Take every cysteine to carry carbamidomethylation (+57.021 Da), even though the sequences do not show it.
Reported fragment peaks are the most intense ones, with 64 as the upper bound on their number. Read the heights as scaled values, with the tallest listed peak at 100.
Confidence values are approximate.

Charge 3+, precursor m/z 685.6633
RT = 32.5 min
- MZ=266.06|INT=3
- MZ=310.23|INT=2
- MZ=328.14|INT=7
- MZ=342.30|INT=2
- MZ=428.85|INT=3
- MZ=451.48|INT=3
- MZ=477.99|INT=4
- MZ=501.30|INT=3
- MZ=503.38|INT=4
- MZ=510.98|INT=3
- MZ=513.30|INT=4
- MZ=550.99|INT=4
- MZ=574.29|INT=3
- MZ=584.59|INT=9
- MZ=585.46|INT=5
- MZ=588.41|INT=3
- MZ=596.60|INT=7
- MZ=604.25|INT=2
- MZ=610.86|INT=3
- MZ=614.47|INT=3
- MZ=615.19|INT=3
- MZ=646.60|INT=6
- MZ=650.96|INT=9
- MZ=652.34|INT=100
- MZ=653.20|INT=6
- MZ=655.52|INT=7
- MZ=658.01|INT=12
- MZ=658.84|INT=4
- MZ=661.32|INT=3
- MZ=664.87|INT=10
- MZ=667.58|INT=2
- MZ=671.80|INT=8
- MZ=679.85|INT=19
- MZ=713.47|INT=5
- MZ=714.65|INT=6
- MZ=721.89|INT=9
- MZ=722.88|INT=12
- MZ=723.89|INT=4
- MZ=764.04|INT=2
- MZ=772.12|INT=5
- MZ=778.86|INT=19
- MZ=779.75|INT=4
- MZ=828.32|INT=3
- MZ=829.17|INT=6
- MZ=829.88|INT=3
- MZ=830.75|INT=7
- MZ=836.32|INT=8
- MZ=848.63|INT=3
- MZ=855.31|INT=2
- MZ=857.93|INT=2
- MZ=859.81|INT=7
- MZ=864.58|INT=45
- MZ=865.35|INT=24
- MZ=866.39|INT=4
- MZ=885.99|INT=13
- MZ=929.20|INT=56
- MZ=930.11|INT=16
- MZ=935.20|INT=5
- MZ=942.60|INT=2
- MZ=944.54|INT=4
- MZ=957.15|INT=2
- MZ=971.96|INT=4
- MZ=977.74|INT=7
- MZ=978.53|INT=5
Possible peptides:
1. TPEGDIQFFRPMENFAR 0.99
Molecular formula: C92H135N25O27S
Theoretical neutral mass: 2053.9680 Da
Backbone bonds with an ion: 8 of 16
Precursor neutral mass: 2053.968 Da
Order taken from the database: F9-R17
Marked peaks:
- b3, 328.14
- y9++, 584.59
- y16+++, 652.34
- y10++, 658.01
- precursor-H2O+++, 679.85
- y11++, 721.89
- y12++, 778.86
- y13++, 836.32
- y14++ or y7, 864.58
- y15++, 929.20

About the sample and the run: Species of origin: Eubacterium limosum. Sample conditions: strain: ATCC 8486; material: cells; medium: defined medium with 50 mM proline betaine; treatment: growth substrate proline betaine. Digestion of the proteins employed trypsin. Measurements were performed with Orbitrap Fusion as the instrument. Fragments were measured at unit resolution, so match them within 0.5 m/z.